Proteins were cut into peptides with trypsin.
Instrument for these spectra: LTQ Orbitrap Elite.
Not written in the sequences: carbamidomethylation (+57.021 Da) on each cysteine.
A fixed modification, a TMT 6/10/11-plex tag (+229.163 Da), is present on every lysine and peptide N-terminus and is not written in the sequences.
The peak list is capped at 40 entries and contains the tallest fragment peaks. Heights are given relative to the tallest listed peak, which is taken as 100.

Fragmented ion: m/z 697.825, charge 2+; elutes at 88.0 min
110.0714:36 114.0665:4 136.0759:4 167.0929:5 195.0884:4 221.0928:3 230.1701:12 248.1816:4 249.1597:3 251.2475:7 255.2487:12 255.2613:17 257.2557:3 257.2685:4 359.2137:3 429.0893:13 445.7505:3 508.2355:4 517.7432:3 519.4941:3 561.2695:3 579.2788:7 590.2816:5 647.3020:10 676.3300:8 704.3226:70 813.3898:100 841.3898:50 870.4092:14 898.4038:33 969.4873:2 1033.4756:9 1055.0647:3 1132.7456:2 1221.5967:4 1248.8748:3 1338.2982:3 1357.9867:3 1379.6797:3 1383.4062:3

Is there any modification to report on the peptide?
The answer is no.

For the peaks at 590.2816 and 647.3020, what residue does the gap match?
The difference is 57.0204, which corresponds to glycine (G), residue mass 57.0215.

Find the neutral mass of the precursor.
Mass (neutral) 1393.635 Da, computed as (m/z − 1.00728) × 2.

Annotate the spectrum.
m/z 221.0928: y(2) +AM
m/z 359.2137: b(1) +E
m/z 590.2816: b(3) +AC
m/z 647.3020: b(4) +G
m/z 704.3226: b(5) +G
m/z 841.3898: b(6) +H
m/z 898.4038: b(7) +G
m/z 676.3300: a(5)
m/z 813.3898: a(6)
m/z 870.4092: a(7)
m/z 167.0929: int. GH-28
m/z 195.0884: int. GH
m/z 110.0714: Imm-H
m/z 136.0759: Imm-Y
m/z 230.1701: whole tag

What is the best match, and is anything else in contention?
EACGGHGYLAM
How sure: 0.99
Competing matches: none in contention

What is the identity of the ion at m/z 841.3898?
m/z 841.3898 is assigned as b(6), that is, the first 6 residues (EACGGH), charge 1+.

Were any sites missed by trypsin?
Missed sites: 0.